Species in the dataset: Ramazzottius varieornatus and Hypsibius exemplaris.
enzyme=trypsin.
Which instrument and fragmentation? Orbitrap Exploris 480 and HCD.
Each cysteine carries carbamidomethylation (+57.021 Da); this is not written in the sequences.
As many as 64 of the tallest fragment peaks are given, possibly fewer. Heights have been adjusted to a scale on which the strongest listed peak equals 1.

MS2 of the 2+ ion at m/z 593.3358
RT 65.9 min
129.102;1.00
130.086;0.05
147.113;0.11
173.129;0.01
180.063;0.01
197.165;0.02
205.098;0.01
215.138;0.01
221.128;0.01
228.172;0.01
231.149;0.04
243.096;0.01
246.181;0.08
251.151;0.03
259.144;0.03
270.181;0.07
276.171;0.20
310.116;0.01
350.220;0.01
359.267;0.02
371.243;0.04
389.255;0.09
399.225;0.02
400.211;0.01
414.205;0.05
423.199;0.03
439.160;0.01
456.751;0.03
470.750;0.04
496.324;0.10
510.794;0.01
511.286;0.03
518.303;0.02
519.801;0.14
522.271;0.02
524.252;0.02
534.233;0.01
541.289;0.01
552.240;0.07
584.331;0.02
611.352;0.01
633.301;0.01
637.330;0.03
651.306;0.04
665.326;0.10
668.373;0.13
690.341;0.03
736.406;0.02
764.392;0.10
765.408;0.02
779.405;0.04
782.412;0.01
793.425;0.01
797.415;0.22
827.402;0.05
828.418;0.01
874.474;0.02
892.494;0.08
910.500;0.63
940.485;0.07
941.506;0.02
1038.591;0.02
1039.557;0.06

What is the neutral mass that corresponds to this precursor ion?
1184.657 Da; that is (m/z − 1.00728) times 2.

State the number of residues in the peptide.
Its length is 10 residues.

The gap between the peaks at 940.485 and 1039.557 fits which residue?
The difference is 99.072, which corresponds to valine (V), residue mass 99.068.

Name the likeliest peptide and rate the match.
FKLEGDHLVK
Posterior probability: 99%

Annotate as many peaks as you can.
mz,ion
147.11,y1
246.18,y2
359.27,y3
496.32,y4
611.35,y5
668.37,y6
797.42,y7
910.50,y8
1038.59,y9
519.80,y9++
276.17,b2
389.26,b3
518.30,b4
690.34,b6
827.40,b7
414.21,b7++
940.49,b8
470.75,b8++
1039.56,b9
129.10,y1-H2O
130.09,y1-NH3
228.17,y2-H2O
779.41,y7-H2O
892.49,y8-H2O
510.79,y9-H2O++
259.14,b2-NH3
371.24,b3-H2O
584.33,p-H2O++
251.15,internal HL
310.12,internal GDH
350.22,internal HLV
423.20,internal GDHL
439.16,internal EGDH

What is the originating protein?
Secretory-abundant heat soluble protein 2 (SAHS2, J7MAN2, Ramazzottius varieornatus), residues 148 to 157.

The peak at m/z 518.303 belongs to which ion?
The peak at m/z 518.303 is the ion b4, which here means the first 4 residues (FKLE), charge 1+.

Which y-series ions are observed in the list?
y1, y2, y3, y4, y5, y6, y7, y8 and y9.

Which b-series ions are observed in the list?
b2, b3, b4, b6, b7, b8 and b9.